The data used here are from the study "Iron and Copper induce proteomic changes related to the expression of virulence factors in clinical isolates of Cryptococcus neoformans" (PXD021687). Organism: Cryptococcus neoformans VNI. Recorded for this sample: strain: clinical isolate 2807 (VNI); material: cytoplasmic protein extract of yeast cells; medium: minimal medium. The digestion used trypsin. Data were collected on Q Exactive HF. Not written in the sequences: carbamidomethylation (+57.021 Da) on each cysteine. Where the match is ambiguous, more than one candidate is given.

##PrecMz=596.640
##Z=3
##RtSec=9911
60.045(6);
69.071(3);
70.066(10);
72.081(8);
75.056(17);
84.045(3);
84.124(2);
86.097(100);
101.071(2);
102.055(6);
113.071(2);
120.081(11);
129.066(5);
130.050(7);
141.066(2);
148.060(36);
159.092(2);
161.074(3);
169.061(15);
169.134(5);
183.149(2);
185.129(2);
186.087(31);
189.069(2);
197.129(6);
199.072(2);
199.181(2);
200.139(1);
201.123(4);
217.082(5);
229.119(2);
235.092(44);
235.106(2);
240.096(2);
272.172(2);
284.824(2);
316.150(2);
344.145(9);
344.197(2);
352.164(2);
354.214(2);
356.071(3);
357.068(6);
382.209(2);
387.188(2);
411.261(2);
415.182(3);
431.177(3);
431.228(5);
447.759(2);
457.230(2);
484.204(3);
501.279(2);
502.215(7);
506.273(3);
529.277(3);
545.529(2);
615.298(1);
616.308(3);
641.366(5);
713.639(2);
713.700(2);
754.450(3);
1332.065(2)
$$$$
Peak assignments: 60.05 (S immonium), 70.07 (P immonium), 72.08 (V immonium), 84.05 (E-H2O immonium), 86.10 (L/I immonium), 101.07 (Q immonium), 102.06 (E immonium), 120.08 (F immonium), 130.05 (y1-H2O), 148.06 (y1), 169.06 (b2-NH3), 169.13 (internal PV-CO), 185.13 (internal AL), 186.09 (b2), 197.13 (internal PV), 201.12 (internal IS), 217.08 (y2-H2O), 229.12 (internal LD), 235.09 (y2), 235.11 (internal FS), 316.15 (internal DIS), 344.15 (internal LDD), 344.20 (internal PVF), 354.21 (a4), 382.21 (b4), 387.19 (internal SALD), 411.26 (internal SPLI), 415.18 (internal ALDD), 431.18 (internal DDIS), 431.23 (internal PVFS), 457.23 (internal LDDI), 501.28 (a5), 529.28 (b5), 616.31 (b6), 641.37 (internal PVFSPL)
Best match: GQPVFSPLISALDDISE
Reliability: 0.90
Modifications: none; Elemental formula: C80H126N18O28; Monoisotopic mass: 1786.8989 Da; Share of listed intensity explained: 80%; Backbone bonds with an ion: 6 of 16; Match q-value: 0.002; Source protein: Transketolase (CNAG_07445, J9VL23); Position in protein: 671-687; Measured neutral mass: 1786.898 Da